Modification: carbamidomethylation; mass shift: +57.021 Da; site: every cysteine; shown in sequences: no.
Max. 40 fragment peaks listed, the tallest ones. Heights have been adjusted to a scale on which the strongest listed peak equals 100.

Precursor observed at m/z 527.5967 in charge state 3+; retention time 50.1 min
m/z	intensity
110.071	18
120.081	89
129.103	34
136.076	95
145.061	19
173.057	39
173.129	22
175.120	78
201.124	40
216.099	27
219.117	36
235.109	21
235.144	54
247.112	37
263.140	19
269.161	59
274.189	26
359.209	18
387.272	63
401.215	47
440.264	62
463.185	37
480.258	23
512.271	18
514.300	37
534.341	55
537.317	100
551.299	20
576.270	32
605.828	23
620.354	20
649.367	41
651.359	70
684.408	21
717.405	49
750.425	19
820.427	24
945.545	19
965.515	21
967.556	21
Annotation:
175.120 y1
274.189 y2
387.272 y3
534.341 y4
649.367 y5
820.427 y7
247.112 b2
463.185 b4
576.270 b5
512.271 b5-CH4SO
219.117 a2
120.081 immonium F
Candidate peptides:
* M[Oxidation]VTDIANGNDFLVR: firm
PTMs: oxidation on M1 | Theoretical neutral mass: 1579.7664 Da | Precursor error: +1.2 ppm | Cleavages seen: 9 of 13 | Neutral mass: 1579.768 Da

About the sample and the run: The digestion used trypsin. Instrument used: Q Exactive. Fragmentation used: HCD.